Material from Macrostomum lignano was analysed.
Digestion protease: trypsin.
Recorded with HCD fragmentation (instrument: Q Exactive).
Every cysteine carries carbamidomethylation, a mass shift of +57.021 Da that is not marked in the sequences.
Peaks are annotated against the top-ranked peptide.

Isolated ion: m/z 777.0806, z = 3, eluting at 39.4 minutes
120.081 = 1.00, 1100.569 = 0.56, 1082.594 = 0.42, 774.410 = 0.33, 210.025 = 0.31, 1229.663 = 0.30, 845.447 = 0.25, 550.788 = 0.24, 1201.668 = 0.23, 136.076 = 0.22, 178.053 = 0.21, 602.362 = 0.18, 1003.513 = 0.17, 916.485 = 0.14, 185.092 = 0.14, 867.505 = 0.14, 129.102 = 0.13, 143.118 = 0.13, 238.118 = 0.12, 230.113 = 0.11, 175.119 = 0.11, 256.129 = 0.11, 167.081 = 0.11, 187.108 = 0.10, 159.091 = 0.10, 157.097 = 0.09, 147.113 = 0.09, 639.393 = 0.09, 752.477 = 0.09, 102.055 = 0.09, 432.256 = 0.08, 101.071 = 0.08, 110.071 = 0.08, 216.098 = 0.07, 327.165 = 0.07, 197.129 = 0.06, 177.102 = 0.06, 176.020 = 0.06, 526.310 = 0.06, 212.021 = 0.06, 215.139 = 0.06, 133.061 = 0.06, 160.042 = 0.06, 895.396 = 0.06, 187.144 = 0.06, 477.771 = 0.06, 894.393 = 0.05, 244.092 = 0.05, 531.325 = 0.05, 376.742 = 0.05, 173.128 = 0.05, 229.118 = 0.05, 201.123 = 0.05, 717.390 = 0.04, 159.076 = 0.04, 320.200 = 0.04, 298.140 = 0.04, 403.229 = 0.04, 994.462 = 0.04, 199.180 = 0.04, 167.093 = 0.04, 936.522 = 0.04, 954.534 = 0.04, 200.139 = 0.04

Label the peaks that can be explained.
175.119 -> y1 +R | 432.256 -> y4 +SVA | 531.325 -> y5 +V | 602.362 -> y6 +A | 717.390 -> y7 +D | 774.410 -> y8 +G | 845.447 -> y9 +A | 916.485 -> y10 +A | 1003.513 -> y11 +S | 1100.569 -> y12 +P | 550.788 -> y12 2+ | 526.310 -> b4 | 639.393 -> b5 +L | 320.200 -> b5 2+ | 752.477 -> b6 +L | 376.742 -> b6 2+ | 867.505 -> b7 +D | 954.534 -> b8 +S | 477.771 -> b8 2+ | 1082.594 -> b10 +AG | 1229.663 -> b11 +F | 936.522 -> b8-H2O | 1201.668 -> a11 | 157.097 -> int PS-CO | 159.076 -> int SA | 167.081 -> int PS-H2O | 185.092 -> int PS | 187.108 -> int VS | 201.123 -> int LD-CO | 216.098 -> int SAG | 229.118 -> int LD | 230.113 -> int SAA | 238.118 -> int PSA-H2O | 244.092 -> int AGD | 256.129 -> int PSA | 327.165 -> int PSAA | 101.071 -> immonium Q | 120.081 -> immonium F

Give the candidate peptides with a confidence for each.
RLQQLLDSAGFPSAAGDAVSVAR [99%]

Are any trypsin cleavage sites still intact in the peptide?
The number of missed sites is 1: after R1.